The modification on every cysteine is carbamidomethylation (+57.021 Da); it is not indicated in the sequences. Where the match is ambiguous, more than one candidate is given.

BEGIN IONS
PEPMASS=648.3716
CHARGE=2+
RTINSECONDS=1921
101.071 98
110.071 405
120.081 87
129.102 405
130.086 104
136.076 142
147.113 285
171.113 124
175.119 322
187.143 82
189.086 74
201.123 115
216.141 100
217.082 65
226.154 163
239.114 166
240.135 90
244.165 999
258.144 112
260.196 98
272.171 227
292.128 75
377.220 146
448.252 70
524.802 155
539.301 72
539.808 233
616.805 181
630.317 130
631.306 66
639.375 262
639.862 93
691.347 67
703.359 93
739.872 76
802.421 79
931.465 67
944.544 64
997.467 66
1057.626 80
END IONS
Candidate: HTLTQIKDAIR 60% or something else 40%
Fragment assignments: [(175.119, "y1"), (944.544, "y8"), (1057.626, "y9"), (239.114, "b2"), (639.375, "precursor-H2O++"), (639.862, "precursor-NH3++"), (101.071, "immonium Q"), (110.071, "immonium H")]

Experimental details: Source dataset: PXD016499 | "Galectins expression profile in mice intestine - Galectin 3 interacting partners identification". Taxonomy: Mus musculus. The sample: strain: C57BL/6; material: jejunum enterocytes. enzyme=trypsin. Fragmentation used: HCD.